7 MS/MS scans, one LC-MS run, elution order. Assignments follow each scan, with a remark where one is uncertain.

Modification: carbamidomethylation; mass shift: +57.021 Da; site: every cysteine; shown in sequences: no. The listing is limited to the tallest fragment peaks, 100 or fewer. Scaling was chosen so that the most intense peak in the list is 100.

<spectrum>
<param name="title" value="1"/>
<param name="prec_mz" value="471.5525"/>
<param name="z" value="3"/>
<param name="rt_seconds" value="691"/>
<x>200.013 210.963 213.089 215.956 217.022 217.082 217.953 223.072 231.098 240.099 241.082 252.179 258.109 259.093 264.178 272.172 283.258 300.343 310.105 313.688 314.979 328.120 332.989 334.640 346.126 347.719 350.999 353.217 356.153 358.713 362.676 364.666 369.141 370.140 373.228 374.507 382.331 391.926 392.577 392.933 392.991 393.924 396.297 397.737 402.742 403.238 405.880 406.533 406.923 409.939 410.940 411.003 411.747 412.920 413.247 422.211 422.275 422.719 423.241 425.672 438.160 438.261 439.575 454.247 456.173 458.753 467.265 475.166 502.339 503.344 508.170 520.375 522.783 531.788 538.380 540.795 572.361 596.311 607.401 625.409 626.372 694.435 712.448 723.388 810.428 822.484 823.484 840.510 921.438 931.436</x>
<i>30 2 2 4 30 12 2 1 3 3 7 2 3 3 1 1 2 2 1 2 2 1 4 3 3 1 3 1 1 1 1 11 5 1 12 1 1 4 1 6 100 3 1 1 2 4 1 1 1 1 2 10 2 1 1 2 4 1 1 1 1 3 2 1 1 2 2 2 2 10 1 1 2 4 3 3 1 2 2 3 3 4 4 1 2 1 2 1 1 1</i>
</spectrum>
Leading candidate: SEEEQSSS[+79.9663]SVK[+4.0251]K[+4.0251]
Match confidence: 25%
Other contenders: SEEEQSSSS[+79.9663]VK[+4.0251]K[+4.0251], 25%; SEEEQSS[+79.9663]SSVK[+4.0251]K[+4.0251], 25%
Ion assignments for the leading candidate: 283.258 is y2; 382.331 is y3; 723.388 is y6; 810.428 is y7; 217.082 is b2; 346.126 is b3; 475.166 is b4; 538.380 is y5-H3PO4; 625.409 is y6-H3PO4; 712.448 is y7-H3PO4; 840.510 is y8-H3PO4; 921.438 is y8-NH3; 328.120 is b3-H2O

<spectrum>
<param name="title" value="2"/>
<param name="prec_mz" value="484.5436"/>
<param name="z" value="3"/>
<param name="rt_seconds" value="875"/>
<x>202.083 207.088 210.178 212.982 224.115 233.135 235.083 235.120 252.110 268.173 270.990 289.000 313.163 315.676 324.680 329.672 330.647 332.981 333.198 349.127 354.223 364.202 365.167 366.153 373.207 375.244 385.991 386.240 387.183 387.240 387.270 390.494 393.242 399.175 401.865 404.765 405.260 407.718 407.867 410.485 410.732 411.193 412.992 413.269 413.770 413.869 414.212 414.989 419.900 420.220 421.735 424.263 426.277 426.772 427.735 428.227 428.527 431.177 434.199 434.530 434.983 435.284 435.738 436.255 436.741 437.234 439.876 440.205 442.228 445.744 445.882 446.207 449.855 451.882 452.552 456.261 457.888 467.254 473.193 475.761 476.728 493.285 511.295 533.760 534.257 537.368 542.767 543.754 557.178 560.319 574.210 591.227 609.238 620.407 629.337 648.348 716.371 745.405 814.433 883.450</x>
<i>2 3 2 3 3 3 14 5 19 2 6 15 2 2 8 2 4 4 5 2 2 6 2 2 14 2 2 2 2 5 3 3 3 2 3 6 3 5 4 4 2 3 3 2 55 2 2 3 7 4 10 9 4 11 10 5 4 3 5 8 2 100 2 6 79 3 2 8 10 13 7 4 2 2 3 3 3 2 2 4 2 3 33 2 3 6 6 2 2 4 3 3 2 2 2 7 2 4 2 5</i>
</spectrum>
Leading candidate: NHNSSS[+79.9663]PHSGVSR[+6.0201]
Match confidence: 90%
Modified residues: phosphorylation on S6 and a heavy SILAC label on R13 | Formula: C47[13C]6H85N22O24P | Error: +3.0 ppm | Taxon: Homo sapiens
Ion assignments: 268.173 is y2; 424.263 is y4; 511.295 is y5; 648.348 is y6; 324.680 is y6++; 745.405 is y7; 373.207 is y7++; 252.110 is b2; 366.153 is b3; 493.285 is y5-H2O; 315.676 is y6-H2O++; 364.202 is y7-H2O++; 814.433 is y8-H3PO4; 407.718 is y8-H3PO4++; 235.083 is b2-NH3; 349.127 is b3-NH3; 609.238 is b6-H3PO4; 224.115 is a2; 451.882 is precursor-H3PO4+++

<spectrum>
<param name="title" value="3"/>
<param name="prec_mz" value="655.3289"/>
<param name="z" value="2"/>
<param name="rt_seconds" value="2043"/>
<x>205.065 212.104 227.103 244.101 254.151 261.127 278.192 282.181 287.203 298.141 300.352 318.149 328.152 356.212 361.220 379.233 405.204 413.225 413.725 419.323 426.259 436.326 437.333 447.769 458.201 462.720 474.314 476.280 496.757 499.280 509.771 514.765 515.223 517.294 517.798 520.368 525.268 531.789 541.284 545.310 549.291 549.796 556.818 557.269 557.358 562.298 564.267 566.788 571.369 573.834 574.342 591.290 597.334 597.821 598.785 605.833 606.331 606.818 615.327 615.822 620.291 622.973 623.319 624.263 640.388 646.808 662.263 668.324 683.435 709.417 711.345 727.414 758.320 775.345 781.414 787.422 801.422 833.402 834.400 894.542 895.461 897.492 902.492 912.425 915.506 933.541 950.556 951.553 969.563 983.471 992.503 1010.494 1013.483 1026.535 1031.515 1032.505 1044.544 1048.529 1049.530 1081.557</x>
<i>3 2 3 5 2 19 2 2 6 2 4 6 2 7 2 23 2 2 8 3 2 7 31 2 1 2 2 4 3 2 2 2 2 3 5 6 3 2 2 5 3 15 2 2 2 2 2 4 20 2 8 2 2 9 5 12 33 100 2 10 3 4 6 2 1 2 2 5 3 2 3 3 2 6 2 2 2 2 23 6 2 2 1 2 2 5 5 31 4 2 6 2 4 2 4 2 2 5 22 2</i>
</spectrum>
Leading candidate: IM[+15.9949]GPNYT[+79.9663]PGK[+4.0251]K[+4.0251]
Match confidence: 99%
Modified residues: oxidation on M2, phosphorylation on T7, a SILAC label on K10 and a SILAC label on K11 | Formula: C54H81[2H]8N14O19PS | Error: +3.3 ppm | Taxon: Homo sapiens
Ion assignments: 437.333 is y4; 781.414 is y6; 895.461 is y7; 992.503 is y8; 496.757 is y8++; 1049.530 is y9; 525.268 is y9++; 598.785 is y10++; 261.127 is b2; 318.149 is b3; 419.323 is y4-H2O; 520.368 is y5-H3PO4; 683.435 is y6-H3PO4; 447.769 is y8-H3PO4++; 951.553 is y9-H3PO4; 1031.515 is y9-H2O; 1032.505 is y9-NH3; 476.280 is y9-H3PO4++; 549.796 is y10-H3PO4++; 566.788 is y10-CH4SO++; 254.151 is b3-CH4SO; 775.345 is b7-H3PO4; 646.808 is precursor-NH3++; 287.203 is int PGK[+4.0251]

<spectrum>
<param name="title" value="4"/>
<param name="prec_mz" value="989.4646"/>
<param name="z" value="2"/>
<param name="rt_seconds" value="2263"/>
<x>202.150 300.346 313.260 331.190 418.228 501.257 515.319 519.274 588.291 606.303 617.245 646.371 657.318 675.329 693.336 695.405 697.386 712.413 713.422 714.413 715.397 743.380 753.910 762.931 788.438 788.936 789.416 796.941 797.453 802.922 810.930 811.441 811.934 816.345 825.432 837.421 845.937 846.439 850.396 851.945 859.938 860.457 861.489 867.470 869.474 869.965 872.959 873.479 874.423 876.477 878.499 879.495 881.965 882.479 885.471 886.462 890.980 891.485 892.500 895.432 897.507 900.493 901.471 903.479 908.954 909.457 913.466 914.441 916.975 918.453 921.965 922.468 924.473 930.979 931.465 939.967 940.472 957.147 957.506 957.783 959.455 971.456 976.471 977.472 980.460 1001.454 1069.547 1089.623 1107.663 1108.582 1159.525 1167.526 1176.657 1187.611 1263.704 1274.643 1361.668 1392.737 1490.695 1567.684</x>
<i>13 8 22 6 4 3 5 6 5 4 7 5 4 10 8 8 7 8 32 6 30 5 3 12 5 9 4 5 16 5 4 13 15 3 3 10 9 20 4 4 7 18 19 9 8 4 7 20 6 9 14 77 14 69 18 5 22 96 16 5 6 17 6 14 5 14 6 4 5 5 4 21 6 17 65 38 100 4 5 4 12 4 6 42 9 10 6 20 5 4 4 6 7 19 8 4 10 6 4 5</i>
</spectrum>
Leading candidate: TSS[+79.9663]K[+4.0251]ESSPIPS[+79.9663]PTSDR[+6.0201]K[+4.0251]
Match confidence: 75%
Other contenders: T[+79.9663]SSK[+4.0251]ESSPIPS[+79.9663]PTSDR[+6.0201]K[+4.0251], 20%
Taxon: Homo sapiens
Ion assignments for the leading candidate: 313.260 is y2; 515.319 is y4; 713.422 is y6; 977.472 is y8; 1187.611 is y10; 1274.643 is y11; 1361.668 is y12; 811.934 is y14++; 895.432 is y15++; 617.245 is b5; 1001.454 is b9; 695.405 is y6-H2O; 879.495 is y8-H3PO4; 959.455 is y8-H2O; 1089.623 is y10-H3PO4; 1176.657 is y11-H3PO4; 1263.704 is y12-H3PO4; 1392.737 is y13-H3PO4; 762.931 is y14-H3PO4++; 802.922 is y14-H2O++; 846.439 is y15-H3PO4++; 519.274 is b5-H3PO4; 606.303 is b6-H3PO4; 693.336 is b7-H3PO4; 903.479 is b9-H3PO4; 1167.526 is b11-H3PO4; 1567.684 is b15-H3PO4; 940.472 is precursor-H3PO4++; 980.460 is precursor-H2O++

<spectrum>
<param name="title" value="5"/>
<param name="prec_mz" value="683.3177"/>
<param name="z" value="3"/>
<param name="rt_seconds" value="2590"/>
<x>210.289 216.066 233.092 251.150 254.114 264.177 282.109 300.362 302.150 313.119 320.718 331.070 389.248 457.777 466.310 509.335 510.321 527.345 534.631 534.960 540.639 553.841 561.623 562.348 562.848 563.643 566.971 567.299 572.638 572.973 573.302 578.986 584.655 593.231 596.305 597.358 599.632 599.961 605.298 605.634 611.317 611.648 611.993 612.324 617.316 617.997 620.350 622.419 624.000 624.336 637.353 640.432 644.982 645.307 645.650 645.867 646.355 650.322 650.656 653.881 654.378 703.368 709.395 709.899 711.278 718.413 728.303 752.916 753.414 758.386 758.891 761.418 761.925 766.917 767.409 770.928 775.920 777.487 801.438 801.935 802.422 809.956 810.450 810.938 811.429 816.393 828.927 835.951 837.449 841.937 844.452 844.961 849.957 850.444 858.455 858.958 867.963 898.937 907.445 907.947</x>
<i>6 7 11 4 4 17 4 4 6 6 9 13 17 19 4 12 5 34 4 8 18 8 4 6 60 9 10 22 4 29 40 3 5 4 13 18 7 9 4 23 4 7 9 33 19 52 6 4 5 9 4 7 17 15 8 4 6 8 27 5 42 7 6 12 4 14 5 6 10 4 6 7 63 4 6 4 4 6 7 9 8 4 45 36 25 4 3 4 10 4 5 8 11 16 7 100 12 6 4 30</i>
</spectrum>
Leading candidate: YS[+79.9663]PSQNS[+79.9663]PIHHIPSR[+6.0201]R[+6.0201]
Match confidence: 98%
Modified residues: phosphorylation on S2, phosphorylation on S7, a heavy SILAC label on R15 and a heavy SILAC label on R16 | Formula: C69[13C]12H128N28O30P2 | Error: +4.1 ppm | Taxon: Homo sapiens
Ion assignments: 527.345 is y4; 264.177 is y4++; 640.432 is y5; 320.718 is y5++; 777.487 is y6; 389.248 is y6++; 457.777 is y7++; 562.848 is y9++; 646.355 is y10++; 703.368 is y11++; 331.070 is b2; 509.335 is y4-H2O; 510.321 is y4-NH3; 622.419 is y5-H2O; 553.841 is y9-H2O++; 597.358 is y10-H3PO4++; 654.378 is y11-H3PO4++; 718.413 is y12-H3PO4++; 758.386 is y12-H2O++; 758.891 is y12-NH3++; 761.925 is y13-H3PO4++; 810.450 is y14-H3PO4++; 850.444 is y14-H2O++; 233.092 is b2-H3PO4; 650.656 is precursor-H3PO4+++

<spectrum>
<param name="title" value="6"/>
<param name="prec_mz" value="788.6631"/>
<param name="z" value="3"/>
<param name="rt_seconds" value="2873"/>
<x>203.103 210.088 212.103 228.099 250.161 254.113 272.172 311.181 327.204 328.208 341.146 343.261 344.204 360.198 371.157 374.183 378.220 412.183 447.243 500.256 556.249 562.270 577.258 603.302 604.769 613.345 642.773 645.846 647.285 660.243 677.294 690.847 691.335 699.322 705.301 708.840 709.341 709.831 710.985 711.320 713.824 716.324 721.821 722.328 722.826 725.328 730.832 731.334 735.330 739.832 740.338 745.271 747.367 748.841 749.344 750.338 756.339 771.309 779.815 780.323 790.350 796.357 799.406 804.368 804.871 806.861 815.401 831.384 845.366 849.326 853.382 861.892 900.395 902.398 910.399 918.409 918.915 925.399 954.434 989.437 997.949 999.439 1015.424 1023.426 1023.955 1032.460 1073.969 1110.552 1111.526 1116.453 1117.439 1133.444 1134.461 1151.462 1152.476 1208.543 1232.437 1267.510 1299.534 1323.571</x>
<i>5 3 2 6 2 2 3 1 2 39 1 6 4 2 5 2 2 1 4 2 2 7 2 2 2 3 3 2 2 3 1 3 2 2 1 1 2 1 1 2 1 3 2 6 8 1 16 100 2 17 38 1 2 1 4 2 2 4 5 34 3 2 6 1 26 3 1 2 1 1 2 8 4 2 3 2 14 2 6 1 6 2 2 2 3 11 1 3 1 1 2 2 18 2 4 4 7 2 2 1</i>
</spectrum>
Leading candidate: TTS[+79.9663]SANNPNLMYQDECDR[+6.0201]R[+6.0201]
Match confidence: 95%
Modified residues: phosphorylation on S3, a heavy SILAC label on R18 and a heavy SILAC label on R19 | Formula: C77[13C]12H143N30O39PS2 | Error: -1.5 ppm | Taxon: Homo sapiens
Ion assignments: 343.261 is y2; 747.367 is y5; 374.183 is y5++; 577.258 is y8++; 699.322 is y10++; 756.339 is y11++; 804.871 is y12++; 861.892 is y13++; 918.915 is y14++; 954.434 is y15++; 997.949 is y16++; 203.103 is b2; 845.366 is y6-NH3; 796.357 is y12-NH3++; 853.382 is y13-NH3++; 910.399 is y14-NH3++; 989.437 is y16-NH3++; 1032.460 is y17-H3PO4++

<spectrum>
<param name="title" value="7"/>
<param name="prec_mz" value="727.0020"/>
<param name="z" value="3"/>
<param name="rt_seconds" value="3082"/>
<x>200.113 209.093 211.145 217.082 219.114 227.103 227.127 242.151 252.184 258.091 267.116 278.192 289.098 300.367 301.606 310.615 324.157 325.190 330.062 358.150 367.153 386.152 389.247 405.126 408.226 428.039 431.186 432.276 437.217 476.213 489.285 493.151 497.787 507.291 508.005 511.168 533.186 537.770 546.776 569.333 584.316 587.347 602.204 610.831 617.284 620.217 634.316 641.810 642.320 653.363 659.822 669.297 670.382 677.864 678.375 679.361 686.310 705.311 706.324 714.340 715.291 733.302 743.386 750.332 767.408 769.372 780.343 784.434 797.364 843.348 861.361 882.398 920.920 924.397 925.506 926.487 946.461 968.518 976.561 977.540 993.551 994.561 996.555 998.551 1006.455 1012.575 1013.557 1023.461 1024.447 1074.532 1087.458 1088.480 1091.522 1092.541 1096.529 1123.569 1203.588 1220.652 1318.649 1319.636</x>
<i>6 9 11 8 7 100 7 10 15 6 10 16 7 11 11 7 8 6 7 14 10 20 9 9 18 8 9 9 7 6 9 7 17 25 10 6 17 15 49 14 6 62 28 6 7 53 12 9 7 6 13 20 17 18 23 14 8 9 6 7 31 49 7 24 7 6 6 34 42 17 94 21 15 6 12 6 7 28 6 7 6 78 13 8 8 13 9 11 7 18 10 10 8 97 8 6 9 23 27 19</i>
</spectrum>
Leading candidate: M[+15.9949]PCQSLQPEPINT[+79.9663]PTHTK[+4.0251]
Match confidence: 95%
Modified residues: oxidation on M1, phosphorylation on T13 and a SILAC label on K18 | Formula: C88H140[2H]4N25O33PS2 | Error: +2.4 ppm | Taxon: Homo sapiens
Ion assignments: 252.184 is y2; 389.247 is y3; 587.347 is y5; 882.398 is y7; 1092.541 is y9; 546.776 is y9++; 1318.649 is y11; 659.822 is y11++; 405.126 is b3; 533.186 is b4; 620.217 is b5; 733.302 is b6; 861.361 is b7; 1087.458 is b9; 569.333 is y5-H2O; 670.382 is y6-H3PO4; 784.434 is y7-H3PO4; 994.561 is y9-H3PO4; 1074.532 is y9-H2O; 497.787 is y9-H3PO4++; 537.770 is y9-H2O++; 1220.652 is y11-H3PO4; 610.831 is y11-H3PO4++; 602.204 is b5-H2O; 715.291 is b6-H2O; 797.364 is b7-CH4SO; 843.348 is b7-H2O; 1023.461 is b9-CH4SO; 705.311 is a6; 209.093 is int PE-H2O; 211.145 is int PI; 227.103 is int PE; 242.151 is int LQ; 258.091 is int PC; 289.098 is int CQ; 324.157 is int PEP; 325.190 is int PIN; 386.152 is int PCQ; 437.217 is int PTHT

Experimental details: The sample was obtained from Homo sapiens. Sample conditions: strain: Jurkat (CD22BBz CAR clone) co-incubated with NALM6; material: cells; time: 15 min co-incubation; extract: phosphopeptides (TiO2 and Fe-NTA enrichment); fraction: high pH fraction 11. Protease for the digest: trypsin. Instrument used: Q Exactive HF-X. Fragmentation used: HCD.